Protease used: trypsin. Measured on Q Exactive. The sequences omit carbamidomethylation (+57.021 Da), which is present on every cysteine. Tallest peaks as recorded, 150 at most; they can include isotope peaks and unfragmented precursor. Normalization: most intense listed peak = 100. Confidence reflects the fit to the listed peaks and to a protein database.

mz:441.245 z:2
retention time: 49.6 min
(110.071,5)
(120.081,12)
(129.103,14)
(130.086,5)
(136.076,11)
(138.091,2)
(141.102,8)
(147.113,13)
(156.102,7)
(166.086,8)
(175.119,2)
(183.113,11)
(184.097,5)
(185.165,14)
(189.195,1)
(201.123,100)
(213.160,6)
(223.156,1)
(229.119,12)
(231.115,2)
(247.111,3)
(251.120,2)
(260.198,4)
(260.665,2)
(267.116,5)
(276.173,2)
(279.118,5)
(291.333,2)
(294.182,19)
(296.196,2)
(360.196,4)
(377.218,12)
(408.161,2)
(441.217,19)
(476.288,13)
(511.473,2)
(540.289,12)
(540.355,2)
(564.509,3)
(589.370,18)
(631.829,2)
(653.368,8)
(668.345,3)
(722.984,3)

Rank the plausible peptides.
DLLVM(ox)FK
Confidence: probable, 95%

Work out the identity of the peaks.
120.08: imm(F)
129.10: y1-H2O+
130.09: y1-NH3+
147.11: y1+
185.17: internal-LV-CO
201.12: a2+
213.16: internal-LV
229.12: b2+
247.11: internal-VM(ox)
276.17: y2-H2O+
294.18: y2+
360.20: internal-LVM(ox)
377.22: y3-CH4SO+
476.29: y4-CH4SO+
540.29: y4+
589.37: y5-CH4SO+
653.37: y5+

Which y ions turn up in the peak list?
y1, y2, y4 and y5.

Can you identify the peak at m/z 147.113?
The signal at m/z 147.113 is annotated y1+: the last residue (K), charge 1+.

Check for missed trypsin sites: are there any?
Count: 0.